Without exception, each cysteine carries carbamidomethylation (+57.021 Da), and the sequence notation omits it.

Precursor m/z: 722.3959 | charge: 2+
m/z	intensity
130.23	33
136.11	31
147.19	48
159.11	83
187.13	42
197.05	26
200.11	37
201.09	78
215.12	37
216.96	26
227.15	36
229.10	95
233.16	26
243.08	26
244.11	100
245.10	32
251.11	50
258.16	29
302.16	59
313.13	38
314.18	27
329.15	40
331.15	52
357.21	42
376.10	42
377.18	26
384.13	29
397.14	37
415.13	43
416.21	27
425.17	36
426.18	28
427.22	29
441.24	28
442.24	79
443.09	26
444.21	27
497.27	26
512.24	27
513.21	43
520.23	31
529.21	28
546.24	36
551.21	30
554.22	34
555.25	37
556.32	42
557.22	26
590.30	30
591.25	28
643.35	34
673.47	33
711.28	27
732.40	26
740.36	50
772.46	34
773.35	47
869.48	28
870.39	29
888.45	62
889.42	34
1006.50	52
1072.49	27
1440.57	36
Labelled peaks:
mz,ion
147.19,y1
201.09,a2
229.10,b2
244.11,y2
357.21,y3
376.10,b3
556.32,y5
740.36,y7
869.48,y8
870.39,b8-H2O
888.45,b8
889.42,b8 M+1
Best hit: DLFAQEALAQIPK (very high, 99%)
Modifications: none
Formula: C66H106N16O20
Calculated mass: 1442.7769 Da
Matched intensity: 26%
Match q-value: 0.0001
Protein: Uncharacterized protein (Tery_3614, Q10YI8)
Position in protein: 38-50
Neutral mass: 1442.777 Da
Stretches of unproven order: D1-L2, A4-Q5, A7-L8, A9-Q10

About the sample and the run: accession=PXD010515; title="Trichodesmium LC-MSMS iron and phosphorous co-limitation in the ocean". Biological source: Trichodesmium erythraeum IMS101. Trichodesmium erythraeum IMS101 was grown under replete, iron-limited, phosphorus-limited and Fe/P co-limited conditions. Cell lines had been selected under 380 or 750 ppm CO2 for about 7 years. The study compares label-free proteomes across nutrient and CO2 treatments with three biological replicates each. Sample conditions: strain: IMS101. Digestion: trypsin. Acquisition was done on Orbitrap Fusion. Fragments were measured at unit resolution, so match them within 0.5 m/z.